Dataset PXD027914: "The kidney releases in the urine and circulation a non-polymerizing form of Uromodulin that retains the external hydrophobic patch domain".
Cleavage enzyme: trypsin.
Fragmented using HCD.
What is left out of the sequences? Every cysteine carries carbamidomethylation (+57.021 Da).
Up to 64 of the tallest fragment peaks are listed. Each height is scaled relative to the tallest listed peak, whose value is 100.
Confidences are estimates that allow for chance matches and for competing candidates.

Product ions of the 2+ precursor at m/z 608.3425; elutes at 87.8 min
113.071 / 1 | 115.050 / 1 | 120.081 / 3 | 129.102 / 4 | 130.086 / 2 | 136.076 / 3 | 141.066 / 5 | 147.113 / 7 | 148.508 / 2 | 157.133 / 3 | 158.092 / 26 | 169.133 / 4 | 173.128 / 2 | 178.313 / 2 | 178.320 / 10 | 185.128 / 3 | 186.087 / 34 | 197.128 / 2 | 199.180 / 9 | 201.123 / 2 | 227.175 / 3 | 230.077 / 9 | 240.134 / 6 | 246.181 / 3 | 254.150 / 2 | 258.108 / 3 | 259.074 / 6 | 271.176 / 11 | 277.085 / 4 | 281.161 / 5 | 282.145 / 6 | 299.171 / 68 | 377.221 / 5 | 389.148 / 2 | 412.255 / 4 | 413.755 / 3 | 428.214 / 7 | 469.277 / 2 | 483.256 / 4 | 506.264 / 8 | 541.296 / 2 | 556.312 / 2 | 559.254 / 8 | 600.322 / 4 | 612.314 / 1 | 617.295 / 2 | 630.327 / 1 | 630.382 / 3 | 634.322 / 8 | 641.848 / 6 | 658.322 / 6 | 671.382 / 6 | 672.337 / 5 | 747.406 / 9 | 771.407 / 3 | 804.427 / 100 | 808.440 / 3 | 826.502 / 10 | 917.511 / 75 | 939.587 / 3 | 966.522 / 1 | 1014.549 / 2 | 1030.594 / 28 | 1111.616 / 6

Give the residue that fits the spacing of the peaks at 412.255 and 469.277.
The two peaks differ by 57.022; this matches glycine (G), residue mass 57.021.

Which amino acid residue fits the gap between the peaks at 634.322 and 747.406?
A residue mass of 113.084, that of leucine or isoleucine (L/I), matches the observed gap of 113.084.

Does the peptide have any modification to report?
None.

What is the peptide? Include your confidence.
NALIGLQEMVK
Posterior probability: 0.99

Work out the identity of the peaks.
129.102 is y1-H2O, 130.086 is y1-NH3, 147.113 is y1, 157.133 is int(AL-CO), 158.092 is a2, 185.128 is int(AL), 186.087 is b2, 199.180 is int(LI-CO), 227.175 is int(LI), 246.181 is y2, 258.108 is int(QE), 271.176 is a3, 281.161 is b3-H2O, 282.145 is b3-NH3, 299.171 is b3, 377.221 is y3, 389.148 is int(QEM), 412.255 is b4, 428.214 is int(GLQE), 469.277 is b5, 506.264 is y4, 617.295 is y5-NH3, 634.322 is y5, 747.406 is y6, 804.427 is y7, 917.511 is y8, 1030.594 is y9